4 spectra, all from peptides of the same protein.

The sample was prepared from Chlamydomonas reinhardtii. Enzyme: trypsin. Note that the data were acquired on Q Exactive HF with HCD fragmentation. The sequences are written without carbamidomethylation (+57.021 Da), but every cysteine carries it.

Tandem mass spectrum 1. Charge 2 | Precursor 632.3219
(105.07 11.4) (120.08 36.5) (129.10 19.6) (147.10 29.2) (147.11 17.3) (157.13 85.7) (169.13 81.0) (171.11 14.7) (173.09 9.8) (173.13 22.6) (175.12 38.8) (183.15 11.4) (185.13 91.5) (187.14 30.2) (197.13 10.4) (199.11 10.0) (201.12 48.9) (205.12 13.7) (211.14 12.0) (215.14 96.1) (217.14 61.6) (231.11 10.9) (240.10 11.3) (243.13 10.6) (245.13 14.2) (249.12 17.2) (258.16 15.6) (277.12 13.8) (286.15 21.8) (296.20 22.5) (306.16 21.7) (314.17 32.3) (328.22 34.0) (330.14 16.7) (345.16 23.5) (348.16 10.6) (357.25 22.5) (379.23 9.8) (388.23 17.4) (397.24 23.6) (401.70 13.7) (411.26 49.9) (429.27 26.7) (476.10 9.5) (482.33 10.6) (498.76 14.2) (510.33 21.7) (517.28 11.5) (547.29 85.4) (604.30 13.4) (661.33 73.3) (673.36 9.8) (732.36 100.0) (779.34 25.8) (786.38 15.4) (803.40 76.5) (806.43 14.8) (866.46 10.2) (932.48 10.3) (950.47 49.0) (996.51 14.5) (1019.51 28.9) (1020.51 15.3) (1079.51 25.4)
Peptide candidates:
#1 ALEFAAGSEAAAR, 99%
Fragment annotation: 175.12 y(1), 388.23 y(4), 517.28 y(5), 604.30 y(6), 661.33 y(7), 732.36 y(8), 803.40 y(9), 950.47 y(10), 1079.51 y(11), 185.13 b(2), 314.17 b(3), 786.38 y(9)-NH3, 157.13 a(2), 330.14 internal EFA-H2O, 348.16 internal EFA, 120.08 F immonium

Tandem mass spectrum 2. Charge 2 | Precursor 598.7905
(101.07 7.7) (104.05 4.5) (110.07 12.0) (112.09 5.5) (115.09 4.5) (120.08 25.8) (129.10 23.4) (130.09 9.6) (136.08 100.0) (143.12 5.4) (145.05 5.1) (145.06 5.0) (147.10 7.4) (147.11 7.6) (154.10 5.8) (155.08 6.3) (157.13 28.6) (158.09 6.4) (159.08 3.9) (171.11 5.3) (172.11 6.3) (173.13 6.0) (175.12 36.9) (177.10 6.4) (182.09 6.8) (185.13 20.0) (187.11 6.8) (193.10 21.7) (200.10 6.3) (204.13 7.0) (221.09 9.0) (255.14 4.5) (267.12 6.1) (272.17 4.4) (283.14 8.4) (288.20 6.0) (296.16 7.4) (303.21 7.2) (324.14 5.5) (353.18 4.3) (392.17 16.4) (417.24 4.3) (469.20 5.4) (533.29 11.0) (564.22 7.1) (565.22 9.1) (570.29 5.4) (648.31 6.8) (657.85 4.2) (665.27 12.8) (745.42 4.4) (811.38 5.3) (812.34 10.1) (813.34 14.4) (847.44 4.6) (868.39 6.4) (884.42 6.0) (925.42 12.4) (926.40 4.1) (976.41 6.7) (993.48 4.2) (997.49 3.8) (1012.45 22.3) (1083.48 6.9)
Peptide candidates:
#1 LASGGYDQMVR, 99%
Fragment annotation: 175.12 y(1), 533.29 y(4), 648.31 y(5), 811.38 y(6), 868.39 y(7), 925.42 y(8), 1012.45 y(9), 1083.48 y(10), 185.13 b(2), 158.09 y(1)-NH3, 157.13 a(2), 145.06 internal SG, 159.08 internal AS, 193.10 internal GY-CO, 221.09 internal GY, 101.07 Q immonium, 104.05 M immonium, 112.09 R-NH3 immonium, 136.08 Y immonium

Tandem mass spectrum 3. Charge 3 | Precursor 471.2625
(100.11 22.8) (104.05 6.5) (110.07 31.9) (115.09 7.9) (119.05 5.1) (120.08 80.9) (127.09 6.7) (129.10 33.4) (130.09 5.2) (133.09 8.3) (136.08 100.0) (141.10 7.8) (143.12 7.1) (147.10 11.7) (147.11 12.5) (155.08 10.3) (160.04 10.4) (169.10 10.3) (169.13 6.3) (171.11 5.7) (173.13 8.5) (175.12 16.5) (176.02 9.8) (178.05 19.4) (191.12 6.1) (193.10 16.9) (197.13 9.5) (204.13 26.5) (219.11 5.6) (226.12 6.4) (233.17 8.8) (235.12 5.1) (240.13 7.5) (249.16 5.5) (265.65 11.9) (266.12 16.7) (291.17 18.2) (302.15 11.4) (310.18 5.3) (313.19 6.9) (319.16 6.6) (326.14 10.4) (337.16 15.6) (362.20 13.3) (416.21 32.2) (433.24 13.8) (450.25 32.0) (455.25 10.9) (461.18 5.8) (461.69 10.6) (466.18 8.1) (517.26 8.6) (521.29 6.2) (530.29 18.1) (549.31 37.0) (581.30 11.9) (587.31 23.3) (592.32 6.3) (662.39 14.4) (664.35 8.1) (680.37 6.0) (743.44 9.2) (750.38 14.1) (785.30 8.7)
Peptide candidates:
#1 HQALVLYGPAASGK, 99%
Fragment annotation: 147.11 y(1), 204.13 y(2), 291.17 y(3), 362.20 y(4), 433.24 y(5), 530.29 y(6), 265.65 y(6)²⁺, 587.31 y(7), 750.38 y(8), 266.12 b(2), 337.16 b(3), 450.25 b(4), 549.31 b(5), 662.39 b(6), 129.10 y(1)-H2O, 130.09 y(1)-NH3, 416.21 y(5)-NH3, 319.16 b(3)-H2O, 127.09 internal GP-CO, 141.10 internal PA-CO, 155.08 internal GP, 169.10 internal PA, 226.12 internal GPA, 240.13 internal PAA, 313.19 internal QAL, 110.07 H immonium, 136.08 Y immonium

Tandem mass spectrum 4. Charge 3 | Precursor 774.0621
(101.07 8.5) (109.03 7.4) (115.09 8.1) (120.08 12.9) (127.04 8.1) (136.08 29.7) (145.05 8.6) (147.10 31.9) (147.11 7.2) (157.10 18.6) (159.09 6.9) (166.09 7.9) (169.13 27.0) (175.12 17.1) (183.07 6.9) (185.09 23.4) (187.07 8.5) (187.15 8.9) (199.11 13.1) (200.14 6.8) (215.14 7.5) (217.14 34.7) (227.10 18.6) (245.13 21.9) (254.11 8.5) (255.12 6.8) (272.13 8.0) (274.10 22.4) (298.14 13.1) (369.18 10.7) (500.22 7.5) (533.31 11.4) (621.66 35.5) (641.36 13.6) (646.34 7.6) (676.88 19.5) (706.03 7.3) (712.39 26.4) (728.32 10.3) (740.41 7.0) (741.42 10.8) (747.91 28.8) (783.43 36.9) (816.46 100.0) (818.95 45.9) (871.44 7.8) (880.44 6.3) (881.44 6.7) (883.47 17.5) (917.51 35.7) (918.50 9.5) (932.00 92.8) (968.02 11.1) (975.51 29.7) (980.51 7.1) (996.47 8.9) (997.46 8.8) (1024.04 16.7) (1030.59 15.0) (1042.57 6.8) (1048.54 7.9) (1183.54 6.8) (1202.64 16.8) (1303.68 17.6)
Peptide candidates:
#1 ADSPSPEAAAAAAATAARPPGSGAVR, 99%
Fragment annotation: 175.12 y(1), 740.41 y(8), 641.36 y(14)²⁺, 676.88 y(15)²⁺, 712.39 y(16)²⁺, 747.91 y(17)²⁺, 783.43 y(18)²⁺, 818.95 y(19)²⁺, 883.47 y(20)²⁺, 932.00 y(21)²⁺, 975.51 y(22)²⁺, 1024.04 y(23)²⁺, 187.07 b(2), 274.10 b(3), 254.11 internal SPS-H2O, 272.13 internal SPS, 298.14 internal PEA, 369.18 internal SPSP

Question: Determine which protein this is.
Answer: Nephrocystin 3-like N-terminal domain-containing protein (CHLRE_13g563700v5, A0A2K3CZ61).